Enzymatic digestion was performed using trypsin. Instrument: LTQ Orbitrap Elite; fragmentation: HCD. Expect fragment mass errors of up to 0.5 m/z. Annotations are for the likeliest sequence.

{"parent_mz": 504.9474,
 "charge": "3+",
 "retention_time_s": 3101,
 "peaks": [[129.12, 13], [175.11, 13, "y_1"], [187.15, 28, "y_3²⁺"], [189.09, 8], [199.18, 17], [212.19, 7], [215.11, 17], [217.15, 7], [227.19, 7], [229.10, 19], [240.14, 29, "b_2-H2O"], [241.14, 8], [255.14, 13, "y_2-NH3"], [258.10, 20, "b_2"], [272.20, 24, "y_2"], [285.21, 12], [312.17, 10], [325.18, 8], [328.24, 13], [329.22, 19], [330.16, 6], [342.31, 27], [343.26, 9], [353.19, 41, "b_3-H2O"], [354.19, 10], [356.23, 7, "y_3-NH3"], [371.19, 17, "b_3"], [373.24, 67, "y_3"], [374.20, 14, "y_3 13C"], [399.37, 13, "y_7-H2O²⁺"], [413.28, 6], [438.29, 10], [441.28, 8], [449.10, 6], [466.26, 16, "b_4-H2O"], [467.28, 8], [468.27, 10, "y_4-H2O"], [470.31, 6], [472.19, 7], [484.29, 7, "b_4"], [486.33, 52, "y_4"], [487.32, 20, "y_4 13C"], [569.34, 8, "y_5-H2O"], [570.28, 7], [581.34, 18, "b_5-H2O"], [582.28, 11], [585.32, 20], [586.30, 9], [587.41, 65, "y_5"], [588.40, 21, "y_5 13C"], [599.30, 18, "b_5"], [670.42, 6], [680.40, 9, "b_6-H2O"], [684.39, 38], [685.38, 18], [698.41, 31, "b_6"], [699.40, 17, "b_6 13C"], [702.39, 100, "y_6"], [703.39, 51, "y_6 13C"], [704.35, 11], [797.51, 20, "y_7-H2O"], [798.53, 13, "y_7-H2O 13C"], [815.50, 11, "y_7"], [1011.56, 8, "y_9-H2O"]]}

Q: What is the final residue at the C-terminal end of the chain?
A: Arginine, symbol R.

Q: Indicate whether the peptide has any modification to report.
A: No.

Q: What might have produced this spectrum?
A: EQLIDVLDTLTPR
Estimated confidence: 0.99

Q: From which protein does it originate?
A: RNA polymerase sigma factor SigA (sigA, B8I6N1, Ruminiclostridium cellulolyticum), residues 289 to 301.

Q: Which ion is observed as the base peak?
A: That's y_6 at m/z 702.39, in other words the last 6 residues (DTLTPR), charge 1+.

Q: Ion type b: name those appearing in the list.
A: b2, b3, b4, b5 and b6.